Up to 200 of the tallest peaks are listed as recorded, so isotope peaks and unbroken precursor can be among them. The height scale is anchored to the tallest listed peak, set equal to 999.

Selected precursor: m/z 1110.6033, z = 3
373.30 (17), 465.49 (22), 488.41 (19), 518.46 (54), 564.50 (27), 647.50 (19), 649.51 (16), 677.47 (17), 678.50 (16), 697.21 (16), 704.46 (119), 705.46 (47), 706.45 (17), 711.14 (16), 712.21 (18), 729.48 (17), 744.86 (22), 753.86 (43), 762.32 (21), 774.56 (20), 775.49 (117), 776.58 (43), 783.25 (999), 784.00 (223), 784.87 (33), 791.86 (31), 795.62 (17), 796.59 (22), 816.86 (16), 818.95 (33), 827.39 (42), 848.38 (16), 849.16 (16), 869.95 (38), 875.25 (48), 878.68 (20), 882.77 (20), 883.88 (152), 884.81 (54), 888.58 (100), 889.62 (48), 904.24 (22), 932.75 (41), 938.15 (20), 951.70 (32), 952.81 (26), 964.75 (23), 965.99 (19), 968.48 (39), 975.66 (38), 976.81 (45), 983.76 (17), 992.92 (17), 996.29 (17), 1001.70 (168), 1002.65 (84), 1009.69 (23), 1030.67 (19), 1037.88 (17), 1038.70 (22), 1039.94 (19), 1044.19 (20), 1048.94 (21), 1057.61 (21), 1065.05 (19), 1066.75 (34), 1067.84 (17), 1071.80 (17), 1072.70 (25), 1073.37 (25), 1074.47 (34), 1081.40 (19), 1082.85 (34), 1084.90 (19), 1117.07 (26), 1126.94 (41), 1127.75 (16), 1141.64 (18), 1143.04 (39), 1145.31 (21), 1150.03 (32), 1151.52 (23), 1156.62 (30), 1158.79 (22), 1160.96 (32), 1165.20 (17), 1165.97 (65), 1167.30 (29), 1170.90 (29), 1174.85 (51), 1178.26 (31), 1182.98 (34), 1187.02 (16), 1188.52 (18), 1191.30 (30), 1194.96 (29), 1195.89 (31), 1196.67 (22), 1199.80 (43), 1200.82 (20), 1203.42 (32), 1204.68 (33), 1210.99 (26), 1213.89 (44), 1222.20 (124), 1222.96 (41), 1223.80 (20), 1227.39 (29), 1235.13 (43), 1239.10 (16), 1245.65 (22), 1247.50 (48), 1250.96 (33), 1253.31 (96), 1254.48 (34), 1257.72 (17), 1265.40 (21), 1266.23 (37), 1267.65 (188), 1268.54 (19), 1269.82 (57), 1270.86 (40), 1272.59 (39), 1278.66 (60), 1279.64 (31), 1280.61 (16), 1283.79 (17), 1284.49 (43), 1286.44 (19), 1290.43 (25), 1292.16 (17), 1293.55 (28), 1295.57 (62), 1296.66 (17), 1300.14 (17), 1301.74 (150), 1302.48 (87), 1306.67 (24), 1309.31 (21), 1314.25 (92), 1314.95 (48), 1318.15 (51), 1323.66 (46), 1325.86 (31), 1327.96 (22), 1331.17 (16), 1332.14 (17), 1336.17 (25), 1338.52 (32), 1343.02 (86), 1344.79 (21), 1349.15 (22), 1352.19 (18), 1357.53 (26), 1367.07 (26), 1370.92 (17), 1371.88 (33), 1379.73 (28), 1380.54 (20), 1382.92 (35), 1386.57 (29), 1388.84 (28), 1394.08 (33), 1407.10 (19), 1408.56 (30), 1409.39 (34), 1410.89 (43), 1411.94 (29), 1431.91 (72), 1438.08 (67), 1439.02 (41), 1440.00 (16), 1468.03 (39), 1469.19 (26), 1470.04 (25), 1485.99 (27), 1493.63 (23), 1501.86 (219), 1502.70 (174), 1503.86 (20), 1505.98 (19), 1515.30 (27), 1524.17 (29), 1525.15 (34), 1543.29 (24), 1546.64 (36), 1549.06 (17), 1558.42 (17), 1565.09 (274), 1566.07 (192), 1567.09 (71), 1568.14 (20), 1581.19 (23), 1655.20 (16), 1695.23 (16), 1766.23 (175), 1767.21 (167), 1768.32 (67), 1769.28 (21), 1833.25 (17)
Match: SQIPFGVPRLDSIIGGGAPPGNVVLLAGESGAGAR
Posterior probability: 0.90
Mods: none
Formula: C147H241N43O45
Bond coverage: 8 of 34
Neutral mass: 3328.788 Da
Residues whose order the peaks leave open: S1-I13, I14-A18, P19-N22, G28-E29, S30-R35
Ion assignments:
- 518.46: y6
- 704.46: y8
- 705.46: y8 isotope
- 775.49: y9
- 776.58: y9 isotope
- 783.25: y17 2+
- 883.88: b18 2+
- 888.58: y10
- 889.62: y10 isotope
- 1001.70: y11
- 1002.65: y11 isotope
- 1199.80: y13
- 1200.82: y13 isotope
- 1410.89: b13
- 1411.94: b13 isotope
- 1565.09: y17
- 1566.07: y17 isotope
- 1766.23: b18
- 1767.21: b18 isotope

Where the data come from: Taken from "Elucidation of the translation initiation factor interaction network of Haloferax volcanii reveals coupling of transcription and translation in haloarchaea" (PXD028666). Species: Haloferax volcanii. The sample: material: cytoplasmic extract, nickel affinity eluate; extract: His6-tag co-affinity isolation, tryptic digest. The peptides result from digestion with trypsin. Instrument: LTQ Orbitrap Velos, CID. Fragment m/z values are accurate only to about 0.5.